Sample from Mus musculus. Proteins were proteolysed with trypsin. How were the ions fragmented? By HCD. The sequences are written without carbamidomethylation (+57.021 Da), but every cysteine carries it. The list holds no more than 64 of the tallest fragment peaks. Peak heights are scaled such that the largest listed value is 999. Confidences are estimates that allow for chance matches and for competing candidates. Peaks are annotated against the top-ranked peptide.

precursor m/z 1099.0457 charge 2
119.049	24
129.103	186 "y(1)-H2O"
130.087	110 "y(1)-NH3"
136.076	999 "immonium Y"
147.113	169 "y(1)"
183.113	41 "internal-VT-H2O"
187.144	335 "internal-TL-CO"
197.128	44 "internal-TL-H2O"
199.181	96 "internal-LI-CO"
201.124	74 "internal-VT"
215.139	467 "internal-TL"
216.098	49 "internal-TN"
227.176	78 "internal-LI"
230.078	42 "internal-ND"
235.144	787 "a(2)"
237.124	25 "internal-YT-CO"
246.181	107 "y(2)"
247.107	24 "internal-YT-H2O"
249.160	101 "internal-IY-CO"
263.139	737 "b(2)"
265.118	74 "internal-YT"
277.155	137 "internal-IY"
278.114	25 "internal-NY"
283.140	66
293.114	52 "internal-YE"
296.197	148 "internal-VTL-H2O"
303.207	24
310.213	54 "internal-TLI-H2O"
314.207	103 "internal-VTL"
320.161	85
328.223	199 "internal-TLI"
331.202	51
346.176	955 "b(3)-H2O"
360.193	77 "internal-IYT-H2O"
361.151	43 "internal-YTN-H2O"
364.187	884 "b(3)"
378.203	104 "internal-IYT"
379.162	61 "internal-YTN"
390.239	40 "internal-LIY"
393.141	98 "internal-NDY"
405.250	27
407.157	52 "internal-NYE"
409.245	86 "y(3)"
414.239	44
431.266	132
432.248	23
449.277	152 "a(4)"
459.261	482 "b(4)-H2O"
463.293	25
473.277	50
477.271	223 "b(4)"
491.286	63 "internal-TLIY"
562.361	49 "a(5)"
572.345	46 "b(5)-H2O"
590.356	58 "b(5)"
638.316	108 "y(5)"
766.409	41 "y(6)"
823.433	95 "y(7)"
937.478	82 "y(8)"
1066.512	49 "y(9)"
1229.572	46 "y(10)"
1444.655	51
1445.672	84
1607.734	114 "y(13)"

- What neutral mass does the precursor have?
  Take the m/z, subtract 1.00728, multiply what remains by 2, and you get 2196.077 Da.

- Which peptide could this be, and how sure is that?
  YVTLIYTNYENGKNDYVK - almost certain

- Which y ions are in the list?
  y1, y2, y3, y5, y6, y7, y8, y9, y10 and y13.